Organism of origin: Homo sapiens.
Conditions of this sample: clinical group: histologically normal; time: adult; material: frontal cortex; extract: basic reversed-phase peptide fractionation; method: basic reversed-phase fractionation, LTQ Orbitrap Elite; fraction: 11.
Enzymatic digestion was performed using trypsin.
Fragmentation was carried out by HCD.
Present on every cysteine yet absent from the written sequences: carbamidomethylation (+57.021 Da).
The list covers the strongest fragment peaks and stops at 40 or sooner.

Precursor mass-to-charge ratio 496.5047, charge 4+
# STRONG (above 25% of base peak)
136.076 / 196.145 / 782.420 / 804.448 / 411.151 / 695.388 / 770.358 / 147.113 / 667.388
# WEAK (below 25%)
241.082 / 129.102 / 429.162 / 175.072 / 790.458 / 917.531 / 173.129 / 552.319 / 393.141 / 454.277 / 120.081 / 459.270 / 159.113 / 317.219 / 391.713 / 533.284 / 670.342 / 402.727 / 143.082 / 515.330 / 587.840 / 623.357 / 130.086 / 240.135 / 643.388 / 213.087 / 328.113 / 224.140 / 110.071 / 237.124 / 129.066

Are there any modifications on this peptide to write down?
No, nothing to report.

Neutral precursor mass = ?
Mass (neutral) 1981.990 Da, computed as (m/z − 1.00728) × 4.

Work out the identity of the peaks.
y1 +K = 147.11; y3 +GL = 317.22; y3^2 = 159.11; y4 +H = 454.28; y6 +NV = 667.39; y7 +H = 804.45; y7^2 = 402.73; y8 +L = 917.53; y8^2 = 459.27; y10^2 +SV = 552.32; y11^2 +A = 587.84; y12^2 +A = 623.36; y1-18 = 129.10; y1-17 = 130.09; b2-18 = 241.08; b3-18 = 328.11; b4-18 = 429.16; int AA = 143.08; H immonium = 110.07; Y immonium = 136.08

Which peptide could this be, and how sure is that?
  EESTYQAASVLHNVHGLK [99%]

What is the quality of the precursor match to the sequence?
The mass error is +2.0 ppm, as the calculated m/z is 496.5037.

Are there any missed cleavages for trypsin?
None were missed.